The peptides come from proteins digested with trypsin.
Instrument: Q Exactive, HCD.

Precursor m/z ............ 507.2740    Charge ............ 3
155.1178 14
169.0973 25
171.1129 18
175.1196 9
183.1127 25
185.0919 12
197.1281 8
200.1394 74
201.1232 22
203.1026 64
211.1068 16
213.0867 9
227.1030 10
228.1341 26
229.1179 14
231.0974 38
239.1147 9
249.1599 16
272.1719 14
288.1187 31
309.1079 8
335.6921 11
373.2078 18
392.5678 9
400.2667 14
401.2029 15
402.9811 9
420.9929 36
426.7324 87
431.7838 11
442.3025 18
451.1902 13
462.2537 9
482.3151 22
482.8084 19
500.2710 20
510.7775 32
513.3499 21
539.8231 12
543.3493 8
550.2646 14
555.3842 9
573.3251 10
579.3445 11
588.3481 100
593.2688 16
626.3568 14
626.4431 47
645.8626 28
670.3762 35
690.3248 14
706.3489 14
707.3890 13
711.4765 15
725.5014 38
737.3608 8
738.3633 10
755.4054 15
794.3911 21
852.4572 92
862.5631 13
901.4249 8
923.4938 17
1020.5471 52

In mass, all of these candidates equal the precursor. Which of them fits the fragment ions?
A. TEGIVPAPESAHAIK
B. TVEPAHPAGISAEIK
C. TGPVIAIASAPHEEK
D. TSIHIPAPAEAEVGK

A, sequence TEGIVPAPESAHAIK.

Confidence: very strong, 99%
Assigned peaks: 626.3568 = y6; 755.4054 = y7; 852.4572 = y8; 426.7324 = y8(2+); 923.4938 = y9; 462.2537 = y9(2+); 1020.5471 = y10; 510.7775 = y10(2+); 231.0974 = b2; 288.1187 = b3; 401.2029 = b4; 500.2710 = b5; 213.0867 = b2-18; 203.1026 = a2; 373.2078 = a4; 593.2688 = int. PESAHA
Looks chimeric with: NLDPDTHVIIKPR (3+), giving 175.1196 = y1; 228.1341 = b2; 272.1719 = y2; 400.2667 = y3; 513.3499 = y4; 725.5014 = y6; 862.5631 = y7